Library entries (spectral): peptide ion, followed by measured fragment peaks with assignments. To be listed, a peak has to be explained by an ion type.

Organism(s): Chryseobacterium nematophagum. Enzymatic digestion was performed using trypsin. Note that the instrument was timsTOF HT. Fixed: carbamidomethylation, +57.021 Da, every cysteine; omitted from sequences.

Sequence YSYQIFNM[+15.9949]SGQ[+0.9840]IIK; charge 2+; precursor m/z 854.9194
	260.196:5 y2
	292.132:5 int(YQ)
	373.276:6 y3
	379.160:9 int(SYQ)
	396.156:12 b3-18
	405.212:10 int(YQI)
	414.161:4 b3
	492.244:7 int(SYQI)
	514.230:6 a4
	525.192:4 b4-17
	542.224:38 b4
	559.349:6 y5
	627.313:16 a5
	646.376:14 y6
	655.304:25 b5
	775.399:5 y7-18
	793.417:12 y7
	802.378:9 b6
	890.427:6 y8-17
	907.454:39 y8
	990.529:14 y9-64
	1054.524:89 y9
	1167.607:44 y10
	1277.662:13 y11-18
	1295.665:14 y11
	1336.560:6 b11
	1458.733:36 y12
	1545.761:9 y13
	1708.826:100 precursor
Confidence: probable, 95%